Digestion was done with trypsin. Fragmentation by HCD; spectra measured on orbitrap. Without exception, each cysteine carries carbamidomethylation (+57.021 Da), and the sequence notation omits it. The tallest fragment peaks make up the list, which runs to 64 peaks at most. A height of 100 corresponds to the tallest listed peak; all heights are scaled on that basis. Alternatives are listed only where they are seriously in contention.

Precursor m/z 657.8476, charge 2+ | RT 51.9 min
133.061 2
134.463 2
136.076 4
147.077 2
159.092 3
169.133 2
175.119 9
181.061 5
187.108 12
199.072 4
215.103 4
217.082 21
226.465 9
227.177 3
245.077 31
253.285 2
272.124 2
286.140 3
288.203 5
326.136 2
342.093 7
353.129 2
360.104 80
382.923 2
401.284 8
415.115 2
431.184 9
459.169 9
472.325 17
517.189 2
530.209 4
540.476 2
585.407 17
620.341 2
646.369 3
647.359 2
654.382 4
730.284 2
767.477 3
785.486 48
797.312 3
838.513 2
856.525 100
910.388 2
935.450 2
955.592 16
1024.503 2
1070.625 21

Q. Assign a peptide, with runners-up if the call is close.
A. DEDVAEALALLR
Match probability: 99%
Lower-ranked matches: none found

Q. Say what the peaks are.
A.
- 175.119: y1
- 288.203: y2
- 401.284: y3
- 472.325: y4
- 585.407: y5
- 785.486: y7
- 856.525: y8
- 955.592: y9
- 1070.625: y10
- 245.077: b2
- 360.104: b3
- 459.169: b4
- 530.209: b5
- 730.284: b7
- 767.477: y7-H2O
- 838.513: y8-H2O
- 342.093: b3-H2O
- 217.082: a2
- 187.108: internal-DV-CO
- 215.103: internal-DV
- 227.177: internal-LL
- 272.124: internal-AEA
- 286.140: internal-DVA

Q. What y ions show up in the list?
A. y1, y2, y3, y4, y5, y7, y8, y9 and y10.

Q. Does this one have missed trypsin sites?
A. No missed sites.

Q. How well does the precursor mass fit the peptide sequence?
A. Theory gives m/z 657.8486; the error is then -1.6 ppm.

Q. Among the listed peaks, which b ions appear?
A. b2, b3, b4, b5 and b7.